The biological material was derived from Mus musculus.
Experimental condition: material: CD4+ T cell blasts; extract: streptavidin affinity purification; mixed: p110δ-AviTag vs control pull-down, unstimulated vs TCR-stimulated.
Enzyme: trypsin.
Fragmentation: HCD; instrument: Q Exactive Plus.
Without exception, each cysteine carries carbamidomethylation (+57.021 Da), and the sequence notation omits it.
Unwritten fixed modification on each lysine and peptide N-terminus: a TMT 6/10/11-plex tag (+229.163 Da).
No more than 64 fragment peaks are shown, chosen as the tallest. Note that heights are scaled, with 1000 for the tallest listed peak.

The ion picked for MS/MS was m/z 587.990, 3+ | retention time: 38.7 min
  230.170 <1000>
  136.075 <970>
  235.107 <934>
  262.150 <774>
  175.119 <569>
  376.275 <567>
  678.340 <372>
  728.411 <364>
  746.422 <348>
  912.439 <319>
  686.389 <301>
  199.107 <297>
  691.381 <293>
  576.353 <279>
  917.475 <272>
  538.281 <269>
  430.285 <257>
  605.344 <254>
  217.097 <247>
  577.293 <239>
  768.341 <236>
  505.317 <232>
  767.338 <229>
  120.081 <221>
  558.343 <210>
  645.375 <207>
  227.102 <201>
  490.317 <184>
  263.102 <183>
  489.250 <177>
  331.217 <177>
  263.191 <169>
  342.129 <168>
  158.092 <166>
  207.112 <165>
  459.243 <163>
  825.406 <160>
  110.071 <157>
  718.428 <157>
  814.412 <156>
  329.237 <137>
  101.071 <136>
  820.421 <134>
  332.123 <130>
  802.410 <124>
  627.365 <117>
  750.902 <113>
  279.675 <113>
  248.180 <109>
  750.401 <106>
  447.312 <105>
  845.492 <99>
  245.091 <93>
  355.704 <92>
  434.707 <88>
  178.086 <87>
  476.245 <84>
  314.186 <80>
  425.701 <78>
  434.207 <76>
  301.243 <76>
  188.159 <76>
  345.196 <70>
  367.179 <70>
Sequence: TVQSTVPEDAEK
Probability correct: 99%
Other contenders: none found
PTMs: only the fixed ones | Molecular formula: C70[13C]8H130N16[15N]2O27 | Calculated mass: 1760.9562 Da | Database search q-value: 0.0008 | Source protein: Dedicator of cytokinesis protein 11 (Dock11, A2AF47) | Location: 83-94 | Taxon: Mus musculus
What each peak is:
  230.170 <1000> (tag ion)
  136.075 <970> (unknown)
  235.107 <934> (unknown)
  262.150 <774> (unknown)
  175.119 <569> (unknown)
  376.275 <567> (y1)
  678.340 <372> (unknown)
  728.411 <364> (b5-H2O)
  746.422 <348> (b5)
  912.439 <319> (unknown)
  686.389 <301> (unknown)
  199.107 <297> (unknown)
  691.381 <293> (y4)
  576.353 <279> (y3)
  917.475 <272> (y6)
  538.281 <269> (unknown)
  430.285 <257> (b2)
  605.344 <254> (unknown)
  217.097 <247> (unknown)
  577.293 <239> (unknown)
  768.341 <236> (unknown)
  505.317 <232> (y2)
  767.338 <229> (unknown)
  120.081 <221> (unknown)
  558.343 <210> (b3)
  645.375 <207> (b4)
  227.102 <201> (unknown)
  490.317 <184> (unknown)
  263.102 <183> (unknown)
  489.250 <177> (unknown)
  331.217 <177> (b1)
  263.191 <169> (unknown)
  342.129 <168> (int(PED))
  158.092 <166> (unknown)
  207.112 <165> (unknown)
  459.243 <163> (y6²⁺)
  825.406 <160> (unknown)
  110.071 <157> (unknown)
  718.428 <157> (a5)
  814.412 <156> (unknown)
  329.237 <137> (unknown)
  101.071 <136> (immonium Q)
  820.421 <134> (y5)
  332.123 <130> (unknown)
  802.410 <124> (y5-H2O)
  627.365 <117> (b4-H2O)
  750.902 <113> (unknown)
  279.675 <113> (y3-H2O²⁺)
  248.180 <109> (unknown)
  750.401 <106> (unknown)
  447.312 <105> (unknown)
  845.492 <99> (b6)
  245.091 <93> (unknown)
  355.704 <92> (unknown)
  434.707 <88> (unknown)
  178.086 <87> (unknown)
  476.245 <84> (unknown)
  314.186 <80> (unknown)
  425.701 <78> (unknown)
  434.207 <76> (unknown)
  301.243 <76> (unknown)
  188.159 <76> (unknown)
  345.196 <70> (unknown)
  367.179 <70> (unknown)